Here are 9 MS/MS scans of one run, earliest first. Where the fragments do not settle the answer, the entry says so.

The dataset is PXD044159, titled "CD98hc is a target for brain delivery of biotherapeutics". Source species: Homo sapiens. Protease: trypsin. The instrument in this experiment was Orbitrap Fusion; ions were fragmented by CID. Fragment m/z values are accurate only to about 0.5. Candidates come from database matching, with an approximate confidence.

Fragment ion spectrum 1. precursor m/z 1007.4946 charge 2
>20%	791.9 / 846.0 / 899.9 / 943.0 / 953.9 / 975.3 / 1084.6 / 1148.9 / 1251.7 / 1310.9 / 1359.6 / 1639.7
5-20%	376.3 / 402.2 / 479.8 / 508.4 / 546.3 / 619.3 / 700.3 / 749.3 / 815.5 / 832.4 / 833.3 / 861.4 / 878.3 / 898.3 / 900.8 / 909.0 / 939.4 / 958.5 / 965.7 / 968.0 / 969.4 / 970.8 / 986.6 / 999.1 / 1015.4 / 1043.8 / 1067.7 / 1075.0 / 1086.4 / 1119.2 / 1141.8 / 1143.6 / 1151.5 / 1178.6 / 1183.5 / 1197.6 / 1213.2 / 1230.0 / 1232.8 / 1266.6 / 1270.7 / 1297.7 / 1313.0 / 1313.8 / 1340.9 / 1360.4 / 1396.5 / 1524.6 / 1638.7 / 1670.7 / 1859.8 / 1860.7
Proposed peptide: [TMT6plex]-DSGPYSC[Carbamidomethyl]SVNVQDK[TMT6plex]
Probability correct: 0.90
Could also be: nothing close
Modified residues: a TMT 6/10/11-plex tag on the N-terminus, carbamidomethylation on C7 and a TMT 6/10/11-plex tag on K14; Order taken from the database: D1-S2, G3-Y5, C7-V9, N10-V11, Q12-D13
Ions assigned: 376.3 y1; 619.3 y3; 832.4 y5; 1178.6 y8; 791.9 y12++; 749.3 b5; 1638.7 b13; 700.3 y4-H2O; 815.5 y5-NH3

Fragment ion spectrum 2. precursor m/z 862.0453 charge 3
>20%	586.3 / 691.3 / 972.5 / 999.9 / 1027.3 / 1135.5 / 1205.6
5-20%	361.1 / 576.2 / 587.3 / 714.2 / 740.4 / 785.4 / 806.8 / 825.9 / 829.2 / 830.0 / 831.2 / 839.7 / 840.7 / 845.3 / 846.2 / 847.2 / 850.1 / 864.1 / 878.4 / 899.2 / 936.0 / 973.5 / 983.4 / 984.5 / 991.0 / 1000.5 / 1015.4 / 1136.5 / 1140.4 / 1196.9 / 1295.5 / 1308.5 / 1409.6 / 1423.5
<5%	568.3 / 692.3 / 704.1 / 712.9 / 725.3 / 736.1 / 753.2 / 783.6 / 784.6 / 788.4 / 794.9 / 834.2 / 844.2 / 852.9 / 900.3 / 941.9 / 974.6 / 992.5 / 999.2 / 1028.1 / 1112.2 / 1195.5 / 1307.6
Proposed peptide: [TMT6plex]-SC[Carbamidomethyl]VDPALYC[Carbamidomethyl]NC[Carbamidomethyl]DADQPQWR
Probability correct: 0.99
Could also be: nothing close
Modified residues: a TMT 6/10/11-plex tag on the N-terminus, carbamidomethylation on C2, carbamidomethylation on C9 and carbamidomethylation on C11; Order taken from the database: S1-V3, A6-L7, D12-A13, P16-Q17
Ions assigned: 361.1 y2; 586.3 y4; 714.2 y5; 829.2 y6; 1015.4 y8; 725.3 y11++; 806.8 y12++; 576.2 b3; 691.3 b4; 788.4 b5; 972.5 b7; 1135.5 b8; 1295.5 b9; 1409.6 b10; 785.4 b11++; 878.4 b13++; 936.0 b14++; 999.9 b15++; 1205.6 b18++; 991.0 b15-H2O++; 587.3 y4 iso1; 692.3 b4 iso1; 973.5 b7 iso1; 1136.5 b8 iso1

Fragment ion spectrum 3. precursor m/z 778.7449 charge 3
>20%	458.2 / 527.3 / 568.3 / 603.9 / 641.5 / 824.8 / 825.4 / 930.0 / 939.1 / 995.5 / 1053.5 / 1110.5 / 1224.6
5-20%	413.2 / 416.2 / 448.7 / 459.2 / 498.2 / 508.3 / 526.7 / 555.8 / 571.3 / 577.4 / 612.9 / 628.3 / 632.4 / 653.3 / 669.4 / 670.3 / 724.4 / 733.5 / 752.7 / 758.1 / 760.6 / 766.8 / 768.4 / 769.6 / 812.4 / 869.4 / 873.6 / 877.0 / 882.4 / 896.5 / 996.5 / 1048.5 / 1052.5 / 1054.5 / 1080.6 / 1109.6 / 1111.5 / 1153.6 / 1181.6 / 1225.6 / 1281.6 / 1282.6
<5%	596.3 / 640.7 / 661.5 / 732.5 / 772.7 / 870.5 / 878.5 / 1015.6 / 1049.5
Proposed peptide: [TMT6plex]-GEPGVVGAVGTAGPSGPSGLPGER
Probability correct: 0.99
Could also be: nothing close
Modified residues: a TMT 6/10/11-plex tag on the N-terminus; Order taken from the database: G1-E2, P3-V5, P14-S15, P17-S18, P21-E23
Ions assigned: 458.2 y4; 571.3 y5; 628.3 y6; 812.4 y8; 869.4 y9; 1053.5 y11; 1110.5 y12; 555.8 y12++; 1181.6 y13; 416.2 b2; 669.4 b5; 768.4 b6; 825.4 b7; 896.5 b8; 448.7 b8++; 995.5 b9; 1052.5 b10; 1153.6 b11; 577.4 b11++; 1224.6 b12; 612.9 b12++; 1281.6 b13; 641.5 b13++; 733.5 b15++; 882.4 b19++; 939.1 b20++; 1080.6 b23++; 661.5 y15-H2O++; 1015.6 y23-H2O++; 878.5 b8-H2O; 603.9 b12-H2O++; 632.4 b13-H2O++; 724.4 b15-H2O++; 873.6 b19-H2O++; 930.0 b20-H2O++; 459.2 y4 iso1; 870.5 y9 iso1; 996.5 b9 iso1; 1054.5 y11 iso1; 1111.5 y12 iso1; 1225.6 b12 iso1

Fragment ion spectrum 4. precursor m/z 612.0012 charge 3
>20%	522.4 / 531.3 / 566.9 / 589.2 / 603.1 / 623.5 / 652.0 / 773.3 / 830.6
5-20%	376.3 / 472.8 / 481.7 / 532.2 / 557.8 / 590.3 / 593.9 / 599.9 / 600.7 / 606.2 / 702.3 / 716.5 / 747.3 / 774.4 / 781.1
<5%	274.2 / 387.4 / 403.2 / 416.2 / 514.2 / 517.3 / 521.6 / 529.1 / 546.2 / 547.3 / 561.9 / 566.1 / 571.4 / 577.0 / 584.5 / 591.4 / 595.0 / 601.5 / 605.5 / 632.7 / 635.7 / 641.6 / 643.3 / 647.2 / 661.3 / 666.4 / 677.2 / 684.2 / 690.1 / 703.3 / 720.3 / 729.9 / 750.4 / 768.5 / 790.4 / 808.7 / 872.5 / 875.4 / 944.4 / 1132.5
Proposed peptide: [TMT6plex]-FVAAEQSVALGEEVR
Probability correct: 0.99
Could also be: nothing close
Modified residues: a TMT 6/10/11-plex tag on the N-terminus; Order taken from the database: F1-A3, A4-E5
Ions assigned: 274.2 y2; 403.2 y3; 532.2 y4; 589.2 y5; 702.3 y6; 773.3 y7; 872.5 y8; 547.3 b3; 747.3 b5; 875.4 b6; 481.7 b7++; 531.3 b8++; 1132.5 b9; 566.9 b9++; 623.5 b10++; 652.0 b11++; 716.5 b12++; 781.1 b13++; 830.6 b14++; 514.2 y4-H2O; 472.8 b7-H2O++; 522.4 b8-H2O++; 590.3 y5 iso1; 703.3 y6 iso1; 774.4 y7 iso1

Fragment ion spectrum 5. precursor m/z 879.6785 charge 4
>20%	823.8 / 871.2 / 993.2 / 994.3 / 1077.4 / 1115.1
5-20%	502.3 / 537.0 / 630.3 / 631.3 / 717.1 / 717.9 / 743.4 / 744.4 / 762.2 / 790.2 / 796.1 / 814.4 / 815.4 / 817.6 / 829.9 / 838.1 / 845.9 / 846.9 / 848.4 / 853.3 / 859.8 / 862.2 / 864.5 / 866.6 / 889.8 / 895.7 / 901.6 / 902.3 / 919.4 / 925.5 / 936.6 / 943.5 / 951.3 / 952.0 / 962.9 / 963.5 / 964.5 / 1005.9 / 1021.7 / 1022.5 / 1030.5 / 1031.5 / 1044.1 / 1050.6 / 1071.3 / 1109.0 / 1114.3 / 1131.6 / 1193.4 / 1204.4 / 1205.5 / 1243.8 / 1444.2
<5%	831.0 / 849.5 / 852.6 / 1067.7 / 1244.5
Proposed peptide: [TMT6plex]-AVLASMDNENM[Oxidation]HTPDIGGQGTTSEAIQDVIR
Probability correct: 0.75
Could also be: [TMT6plex]-AVLASM[Oxidation]DNENMHTPDIGGQGTTSEAIQDVIR [0.15]
Ions assigned, taking the likeliest candidate: 502.3 y4; 630.3 y5; 743.4 y6; 814.4 y7; 943.5 y8; 1030.5 y9; 1131.6 y10; 936.6 b15++; 993.2 b16++; 1021.7 b17++; 1114.3 b19++; 925.5 y8-H2O; 631.3 y5 iso1; 744.4 y6 iso1; 815.4 y7 iso1

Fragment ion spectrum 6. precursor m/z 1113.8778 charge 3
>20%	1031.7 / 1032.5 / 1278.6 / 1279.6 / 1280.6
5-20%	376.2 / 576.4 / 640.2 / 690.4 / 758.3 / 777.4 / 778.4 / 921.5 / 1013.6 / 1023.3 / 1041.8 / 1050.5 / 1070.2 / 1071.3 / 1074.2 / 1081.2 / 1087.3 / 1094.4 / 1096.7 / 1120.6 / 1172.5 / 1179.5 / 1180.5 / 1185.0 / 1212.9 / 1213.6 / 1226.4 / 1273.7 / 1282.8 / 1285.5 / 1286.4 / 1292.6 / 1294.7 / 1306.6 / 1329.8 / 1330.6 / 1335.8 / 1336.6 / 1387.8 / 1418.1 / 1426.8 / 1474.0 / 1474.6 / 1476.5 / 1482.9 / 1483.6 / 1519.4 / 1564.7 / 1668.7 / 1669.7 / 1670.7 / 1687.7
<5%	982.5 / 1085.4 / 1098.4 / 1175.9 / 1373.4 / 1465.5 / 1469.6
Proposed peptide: [TMT6plex]-LAEGSAYEEVPTSM[Oxidation]MYSENDISNSIK[TMT6plex]
Probability correct: 0.45
Could also be: [TMT6plex]-LAEGSAYEEVPTSMM[Oxidation]YSENDISNSIK[TMT6plex] [0.45]
Ions assigned, taking the likeliest candidate: 376.2 y1; 576.4 y3; 690.4 y4; 777.4 y5; 1335.8 y10; 1031.7 y16++; 1081.2 y17++; 758.3 b6; 921.5 b7; 1050.5 b8; 1179.5 b9; 1278.6 b10; 1474.0 b25-H2O++ or b25-NH3++; 778.4 y5 iso1; 1180.5 b9 iso1

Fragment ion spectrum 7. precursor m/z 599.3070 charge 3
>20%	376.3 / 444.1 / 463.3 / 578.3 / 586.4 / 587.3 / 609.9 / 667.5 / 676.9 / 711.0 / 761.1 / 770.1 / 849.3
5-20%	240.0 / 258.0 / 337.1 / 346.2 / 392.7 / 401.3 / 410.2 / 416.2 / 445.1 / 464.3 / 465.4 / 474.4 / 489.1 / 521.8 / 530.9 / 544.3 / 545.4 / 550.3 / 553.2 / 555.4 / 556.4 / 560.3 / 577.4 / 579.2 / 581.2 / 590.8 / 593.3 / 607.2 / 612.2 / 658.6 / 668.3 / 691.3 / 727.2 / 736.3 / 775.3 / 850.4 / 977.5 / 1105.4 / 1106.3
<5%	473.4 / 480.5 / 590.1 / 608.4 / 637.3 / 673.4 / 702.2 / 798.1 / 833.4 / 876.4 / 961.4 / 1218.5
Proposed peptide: [Acetyl]-SQWYELQQLDSK[TMT6plex]
Probability correct: 0.99
Could also be: nothing close
Modified residues: acetylation on the N-terminus and a TMT 6/10/11-plex tag on K12; Order taken from the database: S1-Q2
Ions assigned: 376.3 y1; 463.3 y2; 578.3 y3; 691.3 y4; 346.2 y4++; 410.2 y5++; 474.4 y6++; 530.9 y7++; 676.9 y9++; 770.1 y10++; 258.0 b2; 444.1 b3; 607.2 b4; 736.3 b5; 849.3 b6; 977.5 b7; 489.1 b7++; 1105.4 b8; 553.2 b8++; 1218.5 b9; 609.9 b9++; 667.5 b10++; 711.0 b11++; 560.3 y3-H2O; 673.4 y4-H2O; 465.4 y6-H2O++; 521.8 y7-H2O++; 586.4 y8-H2O++; 240.0 b2-H2O; 590.1 b4-NH3; 544.3 b8-H2O++; 416.2 a3 or b6-H2O++; 593.3 parent-H2O+++; 445.1 b3 iso1; 464.3 y2 iso1; 579.2 y3 iso1; 850.4 b6 iso1; 1106.3 b8 iso1

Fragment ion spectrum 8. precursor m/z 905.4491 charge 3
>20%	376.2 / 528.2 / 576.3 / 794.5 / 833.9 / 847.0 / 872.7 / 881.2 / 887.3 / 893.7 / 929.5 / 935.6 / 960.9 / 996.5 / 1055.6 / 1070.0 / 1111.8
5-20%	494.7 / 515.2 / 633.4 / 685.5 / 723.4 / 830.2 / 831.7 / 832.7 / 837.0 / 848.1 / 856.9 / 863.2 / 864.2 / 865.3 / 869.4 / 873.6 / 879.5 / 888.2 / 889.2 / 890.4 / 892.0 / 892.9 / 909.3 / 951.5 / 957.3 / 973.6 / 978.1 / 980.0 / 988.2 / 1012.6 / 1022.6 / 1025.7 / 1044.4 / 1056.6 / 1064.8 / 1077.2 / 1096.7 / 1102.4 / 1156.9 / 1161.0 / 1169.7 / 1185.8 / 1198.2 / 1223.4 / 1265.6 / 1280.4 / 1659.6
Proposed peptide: [TMT6plex]-DAERGDDTSC[Carbamidomethyl]ENLLDAFSIK[TMT6plex]
Probability correct: 0.90
Could also be: nothing close
Modified residues: a TMT 6/10/11-plex tag on the N-terminus, carbamidomethylation on C10 and a TMT 6/10/11-plex tag on K20; Order taken from the database: A2-D7, T8-L13, S18-I19
Ions assigned: 376.2 y1; 576.3 y3; 723.4 y4; 794.5 y5; 909.3 y6; 1022.6 y7; 864.2 y13++; 1185.8 y19++; 494.7 b7++; 847.0 b13++; 960.9 b15++; 996.5 b16++; 1070.0 b17++; 1161.0 b19-H2O++

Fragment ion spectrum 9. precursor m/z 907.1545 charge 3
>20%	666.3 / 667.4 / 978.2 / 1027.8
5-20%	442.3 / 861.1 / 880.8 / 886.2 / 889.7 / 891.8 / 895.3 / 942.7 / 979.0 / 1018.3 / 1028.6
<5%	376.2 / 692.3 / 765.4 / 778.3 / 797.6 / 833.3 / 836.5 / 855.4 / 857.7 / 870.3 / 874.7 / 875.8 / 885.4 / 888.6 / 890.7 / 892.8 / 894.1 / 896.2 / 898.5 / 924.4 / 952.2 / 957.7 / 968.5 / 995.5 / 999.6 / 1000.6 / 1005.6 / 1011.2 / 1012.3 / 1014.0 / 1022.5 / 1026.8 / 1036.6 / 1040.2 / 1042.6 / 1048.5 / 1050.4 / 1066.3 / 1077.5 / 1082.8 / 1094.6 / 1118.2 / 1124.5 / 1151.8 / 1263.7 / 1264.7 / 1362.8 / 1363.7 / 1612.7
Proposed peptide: [TMT6plex]-VLPPEVADGGVVDSGVYAVPPPAER
Probability correct: 0.99
Could also be: nothing close
Modified residues: a TMT 6/10/11-plex tag on the N-terminus; Order taken from the database: V1-L2, E5-D8, D13-V16, A18-V19, P20-R25
Ions assigned: 666.3 y6; 836.5 y8; 999.6 y9; 778.3 y15++; 1612.7 y16; 1042.6 y21++; 442.3 b2; 1050.4 b8; 1263.7 b11; 1362.8 b12; 861.1 b16++; 942.7 b17++; 1027.8 b19++; 978.2 y20++ or b18++; 667.4 y6 iso1; 1264.7 b11 iso1; 1363.7 b12 iso1